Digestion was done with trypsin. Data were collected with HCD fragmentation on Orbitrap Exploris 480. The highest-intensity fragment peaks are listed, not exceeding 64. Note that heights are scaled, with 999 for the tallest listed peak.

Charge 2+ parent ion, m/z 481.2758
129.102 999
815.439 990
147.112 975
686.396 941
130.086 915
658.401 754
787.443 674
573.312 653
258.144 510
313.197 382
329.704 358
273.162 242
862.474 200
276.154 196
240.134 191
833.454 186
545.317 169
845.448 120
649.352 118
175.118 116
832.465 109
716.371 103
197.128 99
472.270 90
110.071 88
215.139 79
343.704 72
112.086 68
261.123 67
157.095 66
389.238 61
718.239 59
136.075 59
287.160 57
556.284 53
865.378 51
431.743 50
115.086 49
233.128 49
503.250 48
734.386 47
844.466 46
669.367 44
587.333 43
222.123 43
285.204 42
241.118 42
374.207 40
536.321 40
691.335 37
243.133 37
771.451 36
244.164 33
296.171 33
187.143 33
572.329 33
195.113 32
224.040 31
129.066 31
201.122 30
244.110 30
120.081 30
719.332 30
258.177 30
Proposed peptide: VGRPYLEK
Chance of being right: 99%
Mods: none | Chemical formula: C44H72N12O12 | Calculated mass: 960.5393 Da | Bond coverage: 6 of 7 | Measured neutral mass: 960.537 Da | Order taken from the database: P4-Y5
Assigned peaks:
129.102 999 "a2"
815.439 990 "b7"
147.112 975 "y1"
686.396 941 "b6"
130.086 915 "y1-NH3"
658.401 754 "a6"
787.443 674 "y6-H2O"
573.312 653 "b5"
258.144 510 "y2-H2O"
313.197 382 "b3"
329.704 358 "unknown"
273.162 242 "unknown"
862.474 200 "y7"
276.154 196 "y2"
240.134 191 "unknown"
833.454 186 "unknown"
545.317 169 "a5"
845.448 120 "y7-NH3"
649.352 118 "y5"
175.118 116 "unknown"
832.465 109 "unknown"
716.371 103 "unknown"
197.128 99 "unknown"
472.270 90 "prec-H2O++"
110.071 88 "unknown"
215.139 79 "internal LE-CO"
343.704 72 "b6++"
112.086 68 "immonium R-NH3"
261.123 67 "internal PY"
157.095 66 "b2"
389.238 61 "y3"
718.239 59 "unknown"
136.075 59 "immonium Y"
287.160 57 "b5++"
556.284 53 "b5-NH3"
865.378 51 "unknown"
431.743 50 "y7++"
115.086 49 "unknown"
233.128 49 "internal PY-CO"
503.250 48 "internal PYLE"
734.386 47 "unknown"
844.466 46 "y7-H2O"
669.367 44 "b6-NH3"
587.333 43 "unknown"
222.123 43 "unknown"
285.204 42 "a3"
241.118 42 "unknown"
374.207 40 "internal PYL"
536.321 40 "unknown"
691.335 37 "unknown"
243.133 37 "internal LE"
771.451 36 "unknown"
244.164 33 "unknown"
296.171 33 "b3-NH3"
187.143 33 "unknown"
572.329 33 "unknown"
195.113 32 "unknown"
224.040 31 "unknown"
129.066 31 "unknown"
201.122 30 "unknown"
244.110 30 "unknown"
120.081 30 "unknown"
719.332 30 "unknown"
258.177 30 "unknown"